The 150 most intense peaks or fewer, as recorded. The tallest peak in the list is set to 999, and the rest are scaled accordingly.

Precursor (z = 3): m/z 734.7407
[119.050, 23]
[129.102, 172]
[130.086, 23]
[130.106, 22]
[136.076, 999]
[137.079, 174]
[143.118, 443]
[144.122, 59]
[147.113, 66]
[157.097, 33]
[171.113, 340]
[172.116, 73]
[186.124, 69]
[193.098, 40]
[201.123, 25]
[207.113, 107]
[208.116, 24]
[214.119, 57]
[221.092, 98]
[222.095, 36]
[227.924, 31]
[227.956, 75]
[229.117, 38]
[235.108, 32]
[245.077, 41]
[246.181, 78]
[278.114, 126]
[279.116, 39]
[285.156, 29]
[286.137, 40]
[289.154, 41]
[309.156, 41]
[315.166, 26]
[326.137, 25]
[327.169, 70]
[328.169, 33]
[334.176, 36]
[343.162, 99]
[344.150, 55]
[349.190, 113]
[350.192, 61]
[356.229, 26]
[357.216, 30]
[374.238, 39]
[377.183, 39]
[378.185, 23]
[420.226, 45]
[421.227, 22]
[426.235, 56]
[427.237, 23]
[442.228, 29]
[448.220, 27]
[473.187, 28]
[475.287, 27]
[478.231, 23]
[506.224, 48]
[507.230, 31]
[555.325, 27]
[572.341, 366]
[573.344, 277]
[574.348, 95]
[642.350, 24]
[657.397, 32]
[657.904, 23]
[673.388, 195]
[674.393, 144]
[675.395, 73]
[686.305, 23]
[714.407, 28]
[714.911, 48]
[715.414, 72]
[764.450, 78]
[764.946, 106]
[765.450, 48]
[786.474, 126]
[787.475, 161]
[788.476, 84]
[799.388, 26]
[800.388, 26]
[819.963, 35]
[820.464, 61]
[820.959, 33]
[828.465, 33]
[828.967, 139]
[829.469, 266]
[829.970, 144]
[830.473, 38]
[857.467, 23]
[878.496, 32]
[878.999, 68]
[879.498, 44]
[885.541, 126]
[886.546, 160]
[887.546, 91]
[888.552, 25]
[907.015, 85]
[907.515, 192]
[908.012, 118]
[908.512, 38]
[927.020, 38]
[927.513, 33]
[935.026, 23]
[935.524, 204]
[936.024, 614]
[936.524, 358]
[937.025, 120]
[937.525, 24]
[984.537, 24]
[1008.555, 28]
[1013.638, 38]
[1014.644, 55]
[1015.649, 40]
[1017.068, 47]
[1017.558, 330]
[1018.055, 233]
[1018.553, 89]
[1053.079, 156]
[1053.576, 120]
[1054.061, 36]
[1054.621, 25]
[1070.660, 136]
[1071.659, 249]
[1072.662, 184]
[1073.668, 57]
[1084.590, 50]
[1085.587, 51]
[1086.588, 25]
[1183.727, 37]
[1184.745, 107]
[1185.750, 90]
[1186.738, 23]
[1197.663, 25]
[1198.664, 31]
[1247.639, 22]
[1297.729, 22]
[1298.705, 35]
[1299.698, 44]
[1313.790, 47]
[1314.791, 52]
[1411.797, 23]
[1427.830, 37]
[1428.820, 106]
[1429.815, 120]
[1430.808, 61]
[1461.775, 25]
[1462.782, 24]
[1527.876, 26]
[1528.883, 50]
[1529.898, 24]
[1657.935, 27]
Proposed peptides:
* VAYGGVEVDELGKVLTPTQVK (99%)
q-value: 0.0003
Source protein: Phosphatidylethanolamine-binding protein 1 (PEBP1, A0A0P6IWS9)
Neutral mass: 2201.200 Da
Order not fixed by the main ion series: V1-A2, E7-V8, D9-L11
Fragment matches:
129.102 y(1)-H2O+
130.086 y(1)-NH3+
130.106 y(1)-H2O+ isotope
136.076 Imm-Y
137.079 Imm-Y isotope
143.118 a(2)+
144.122 a(2)+ isotope
147.113 y(1)+
171.113 b(2)+
172.116 b(2)+ isotope
214.119 internal GGV
246.181 y(2)+
278.114 internal YGG
279.116 internal YGG isotope
286.137 internal GVE
309.156 internal PTQ-H2O
327.169 internal PTQ
328.169 internal PTQ isotope
334.176 b(3)+
343.162 internal GGVE
356.229 y(3)-H2O+
357.216 y(3)-NH3+
374.238 y(3)+
377.183 internal YGGV
420.226 a(5)+
421.227 a(5)+ isotope
426.235 internal PTQV
427.237 internal PTQV isotope
448.220 b(5)+
473.187 internal EVDE
475.287 y(4)+
572.341 y(5)+
573.344 y(5)+ isotope
574.348 y(5)+ 2nd isotope
673.388 y(6)+
674.393 y(6)+ isotope
675.395 y(6)+ 2nd isotope
714.407 y(13)++
714.911 y(13)++ isotope
715.414 y(13)++ 2nd isotope
786.474 y(7)+
828.465 y(15)++
885.541 y(8)+
935.026 y(18)++
1013.638 y(9)+
1070.660 y(10)+

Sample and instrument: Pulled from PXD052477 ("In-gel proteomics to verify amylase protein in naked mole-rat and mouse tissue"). Species listed for the study: Mus musculus and Heterocephalus glaber. Sample conditions: extract: in-gel tryptic digest. Protein cleavage by trypsin. The measurements used Orbitrap Exploris 480 as the mass spectrometer and HCD for fragmentation.